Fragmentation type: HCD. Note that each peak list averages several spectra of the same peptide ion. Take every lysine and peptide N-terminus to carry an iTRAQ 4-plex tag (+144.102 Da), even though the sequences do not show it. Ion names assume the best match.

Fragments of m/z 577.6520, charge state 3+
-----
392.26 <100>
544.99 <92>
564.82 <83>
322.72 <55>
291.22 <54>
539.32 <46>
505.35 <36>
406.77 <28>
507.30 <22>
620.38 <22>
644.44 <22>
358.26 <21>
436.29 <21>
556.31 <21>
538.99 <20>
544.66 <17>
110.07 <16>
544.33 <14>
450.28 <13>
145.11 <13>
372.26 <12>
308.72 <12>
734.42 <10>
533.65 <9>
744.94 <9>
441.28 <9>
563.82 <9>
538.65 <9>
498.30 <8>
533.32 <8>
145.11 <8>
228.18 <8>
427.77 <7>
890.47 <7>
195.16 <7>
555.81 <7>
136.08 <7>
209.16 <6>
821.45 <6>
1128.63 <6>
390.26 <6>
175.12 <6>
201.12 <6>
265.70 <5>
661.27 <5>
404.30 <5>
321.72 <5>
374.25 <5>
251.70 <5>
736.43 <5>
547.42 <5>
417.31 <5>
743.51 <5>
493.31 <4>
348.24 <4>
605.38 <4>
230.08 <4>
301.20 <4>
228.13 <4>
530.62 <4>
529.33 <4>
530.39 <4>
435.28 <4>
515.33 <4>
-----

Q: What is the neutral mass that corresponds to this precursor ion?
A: Result 1729.934 Da; calc: (m/z − 1.00728) × 3.

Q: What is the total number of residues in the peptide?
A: The peptide has 11 residues.

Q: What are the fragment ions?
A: intact tag (145.11), b_1^2 (209.16), internal-LN (228.13), internal-ND (230.08), b_2^2 (265.70), y_1 (291.22), b_3^2 (322.72), b_4^2 (372.26), y_2-18 (374.25), y_2 (392.26), b_5-98^2 (406.77), b_1 (417.31), b_6-98^2 (450.28), y_3 (505.35), b_7-98^2 (507.30), b_2 (530.39), precursor-98^3 (544.99), b_8-98^2 (564.82), y_4 (620.38), b_3 (644.44), y_5 (734.42), b_4 (743.51), y_6 (821.45), y_7-98 (890.47), b_8-98 (1128.63)

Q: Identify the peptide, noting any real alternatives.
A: KLNVS(+79.97)SNDITK [0.98]

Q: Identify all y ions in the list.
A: y1, y2, y3, y4, y5 and y6.